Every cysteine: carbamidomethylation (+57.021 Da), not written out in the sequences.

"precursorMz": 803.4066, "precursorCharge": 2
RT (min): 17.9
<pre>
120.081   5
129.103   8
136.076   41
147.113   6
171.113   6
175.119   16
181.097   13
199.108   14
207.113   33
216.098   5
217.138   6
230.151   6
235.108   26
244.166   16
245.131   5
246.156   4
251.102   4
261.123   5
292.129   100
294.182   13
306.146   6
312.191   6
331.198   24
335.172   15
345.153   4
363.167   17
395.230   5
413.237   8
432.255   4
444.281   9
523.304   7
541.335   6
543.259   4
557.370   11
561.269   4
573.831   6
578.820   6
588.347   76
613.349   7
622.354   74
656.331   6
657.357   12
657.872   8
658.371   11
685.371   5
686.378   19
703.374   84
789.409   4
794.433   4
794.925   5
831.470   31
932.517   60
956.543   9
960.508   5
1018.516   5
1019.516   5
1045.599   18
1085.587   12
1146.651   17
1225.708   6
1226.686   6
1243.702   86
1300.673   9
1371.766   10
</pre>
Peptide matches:
1) AAYSQEDNAVIISPK (0.90)
Modified residues: none | Formula: C70H112N18O25 | Calculated monoisotopic mass: 1604.8046 Da | Error: -3.7 ppm | Intensity explained: 14% | Cleavages seen: 8 of 14 | Source protein: Arginine N-succinyltransferase (VC_2617, Q9KNW3) | Protein positions: 320-334 | Protein's organism: Vibrio cholerae | Precursor neutral mass: 1604.799 Da
Assigned peaks:
<pre>
120.081   5 "unassigned"
129.103   8 "y(1)-H2O"
136.076   41 "imm(Y)"
147.113   6 "y(1)"
171.113   6 "unassigned"
175.119   16 "unassigned"
181.097   13 "unassigned"
199.108   14 "unassigned"
207.113   33 "unassigned"
216.098   5 "unassigned"
217.138   6 "unassigned"
230.151   6 "unassigned"
235.108   26 "unassigned"
244.166   16 "y(2)"
245.131   5 "unassigned"
246.156   4 "unassigned"
251.102   4 "unassigned"
261.123   5 "unassigned"
292.129   100 "unassigned"
294.182   13 "unassigned"
306.146   6 "b(3)"
312.191   6 "unassigned"
331.198   24 "y(3)"
335.172   15 "unassigned"
345.153   4 "unassigned"
363.167   17 "unassigned"
395.230   5 "unassigned"
413.237   8 "unassigned"
432.255   4 "unassigned"
444.281   9 "y(4)"
523.304   7 "unassigned"
541.335   6 "unassigned"
543.259   4 "unassigned"
557.370   11 "y(5)"
561.269   4 "unassigned"
573.831   6 "unassigned"
578.820   6 "unassigned"
588.347   76 "unassigned"
613.349   7 "unassigned"
622.354   74 "unassigned"
656.331   6 "unassigned"
657.357   12 "unassigned"
657.872   8 "unassigned"
658.371   11 "unassigned"
685.371   5 "unassigned"
686.378   19 "unassigned"
703.374   84 "unassigned"
789.409   4 "unassigned"
794.433   4 "unassigned"
794.925   5 "unassigned"
831.470   31 "unassigned"
932.517   60 "unassigned"
956.543   9 "y(9)"
960.508   5 "unassigned"
1018.516   5 "unassigned"
1019.516   5 "unassigned"
1045.599   18 "unassigned"
1085.587   12 "y(10)"
1146.651   17 "unassigned"
1225.708   6 "unassigned"
1226.686   6 "unassigned"
1243.702   86 "unassigned"
1300.673   9 "y(12)"
1371.766   10 "unassigned"
</pre>

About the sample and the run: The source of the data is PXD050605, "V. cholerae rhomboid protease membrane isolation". The sample derives from Vibrio cholerae O1 biovar El Tor str. N16961. Sample conditions: strain: N16961; material: membrane fraction; fraction: gel band 10. Protease for the digest: trypsin. Spectra were acquired on Orbitrap Fusion Lumos.